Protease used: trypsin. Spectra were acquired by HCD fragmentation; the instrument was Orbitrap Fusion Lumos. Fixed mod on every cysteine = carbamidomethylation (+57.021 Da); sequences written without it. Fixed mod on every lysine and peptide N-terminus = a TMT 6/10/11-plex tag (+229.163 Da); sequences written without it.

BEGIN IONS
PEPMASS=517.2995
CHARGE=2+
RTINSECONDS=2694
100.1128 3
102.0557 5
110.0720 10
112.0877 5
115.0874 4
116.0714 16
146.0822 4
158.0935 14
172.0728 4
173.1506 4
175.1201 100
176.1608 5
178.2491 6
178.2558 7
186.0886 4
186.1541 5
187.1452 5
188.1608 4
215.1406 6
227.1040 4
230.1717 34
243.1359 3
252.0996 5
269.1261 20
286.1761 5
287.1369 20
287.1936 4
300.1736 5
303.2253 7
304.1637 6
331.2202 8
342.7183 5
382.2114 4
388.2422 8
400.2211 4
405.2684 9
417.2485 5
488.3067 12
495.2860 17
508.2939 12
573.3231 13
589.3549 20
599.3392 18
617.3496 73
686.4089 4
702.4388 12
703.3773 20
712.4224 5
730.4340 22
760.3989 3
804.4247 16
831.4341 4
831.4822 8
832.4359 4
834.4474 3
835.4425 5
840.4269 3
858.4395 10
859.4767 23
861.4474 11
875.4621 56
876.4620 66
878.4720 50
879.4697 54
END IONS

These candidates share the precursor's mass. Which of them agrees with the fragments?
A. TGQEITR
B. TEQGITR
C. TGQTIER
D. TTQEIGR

Final answer: C, TGQTIER. Matches among the b and y ions: 5 for A, 4 for B, 9 for C and 4 for D.

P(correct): 98%
Annotation:
m/z 102.0557: immonium E
m/z 112.0877: immonium R-NH3
m/z 158.0935: y(1)-NH3
m/z 175.1201: y(1)
m/z 230.1717: cleaved tag
m/z 287.1369: y(2)-NH3
m/z 303.2253: a(1)
m/z 304.1637: y(2)
m/z 331.2202: b(1)
m/z 388.2422: b(2)
m/z 400.2211: y(3)-NH3
m/z 417.2485: y(3)
m/z 488.3067: a(3)
m/z 508.2939: p-H2O++
m/z 589.3549: a(4)
m/z 599.3392: b(4)-H2O
m/z 617.3496: b(4)
m/z 702.4388: a(5)
m/z 703.3773: y(6)
m/z 712.4224: b(5)-H2O
m/z 730.4340: b(5)
m/z 831.4822: a(6)
m/z 859.4767: b(6)